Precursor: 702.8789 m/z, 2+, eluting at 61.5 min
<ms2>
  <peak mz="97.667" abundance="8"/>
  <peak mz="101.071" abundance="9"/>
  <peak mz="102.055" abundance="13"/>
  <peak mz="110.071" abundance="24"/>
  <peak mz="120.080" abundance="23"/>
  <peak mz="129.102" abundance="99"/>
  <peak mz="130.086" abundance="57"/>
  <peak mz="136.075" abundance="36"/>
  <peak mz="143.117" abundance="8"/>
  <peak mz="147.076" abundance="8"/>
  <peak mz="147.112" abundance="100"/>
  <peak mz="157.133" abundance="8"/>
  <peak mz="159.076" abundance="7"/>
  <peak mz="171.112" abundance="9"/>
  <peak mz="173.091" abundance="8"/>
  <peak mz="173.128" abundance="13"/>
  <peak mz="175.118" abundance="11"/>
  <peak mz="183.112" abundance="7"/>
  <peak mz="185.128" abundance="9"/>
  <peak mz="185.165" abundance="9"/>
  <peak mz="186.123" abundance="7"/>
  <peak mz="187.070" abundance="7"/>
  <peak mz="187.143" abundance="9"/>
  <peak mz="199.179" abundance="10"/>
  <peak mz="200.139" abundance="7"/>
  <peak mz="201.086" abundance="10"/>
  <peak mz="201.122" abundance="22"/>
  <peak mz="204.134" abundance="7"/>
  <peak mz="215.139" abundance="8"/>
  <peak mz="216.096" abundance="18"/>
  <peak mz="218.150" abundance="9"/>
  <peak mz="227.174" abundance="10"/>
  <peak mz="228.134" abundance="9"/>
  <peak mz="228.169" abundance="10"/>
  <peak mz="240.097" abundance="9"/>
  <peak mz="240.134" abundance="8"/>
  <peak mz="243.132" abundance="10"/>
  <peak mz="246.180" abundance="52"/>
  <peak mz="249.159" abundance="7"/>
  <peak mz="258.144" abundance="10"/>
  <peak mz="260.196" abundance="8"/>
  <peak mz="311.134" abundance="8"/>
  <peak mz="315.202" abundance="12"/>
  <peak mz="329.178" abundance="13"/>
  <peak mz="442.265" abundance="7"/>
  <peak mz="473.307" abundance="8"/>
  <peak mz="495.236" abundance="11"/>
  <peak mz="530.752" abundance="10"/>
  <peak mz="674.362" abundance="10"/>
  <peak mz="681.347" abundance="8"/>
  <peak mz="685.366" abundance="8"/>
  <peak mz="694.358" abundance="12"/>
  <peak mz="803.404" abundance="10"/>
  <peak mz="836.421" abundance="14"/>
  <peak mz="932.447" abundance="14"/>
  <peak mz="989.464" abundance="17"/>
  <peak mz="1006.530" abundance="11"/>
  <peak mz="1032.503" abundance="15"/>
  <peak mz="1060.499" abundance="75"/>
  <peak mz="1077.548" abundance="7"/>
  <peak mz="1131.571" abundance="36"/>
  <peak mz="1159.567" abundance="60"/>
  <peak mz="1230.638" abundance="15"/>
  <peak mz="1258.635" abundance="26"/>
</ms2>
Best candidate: GFERIAEEGAVVK
ID confidence: very strong
Mass error: +1.7 ppm
Matched intensity: 67%
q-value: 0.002
Stretches of unproven order: G1-A6
Peak labels: 147.112: y1 | 129.102: y1-H2O | 1060.499: b10 | 1159.567: b11 | 130.086: y1-NH3 | 246.180: y2 | 1131.571: a11 | 1258.635: b12 | 120.080: imm(F) | 989.464: b9 | 1230.638: a12 | 1032.503: a10 | 932.447: b8 | 102.055: imm(E) | 694.358: precursor-NH3^2 | 495.236: b9^2 | 803.404: b7 | 674.362: b6 | 228.169: y2-H2O | 530.752: b10^2 | 201.086: internal AE | 228.134: internal GAV | 185.128: internal IA | 171.112: internal AV | 143.117: internal AV-CO | 473.307: y5 | 173.091: internal AE-CO | 157.133: internal IA-CO | 159.076: internal EG-CO | 187.070: internal EG

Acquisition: Digestion enzyme: trypsin. The instrument was Q Exactive Plus, and the fragmentation method was HCD.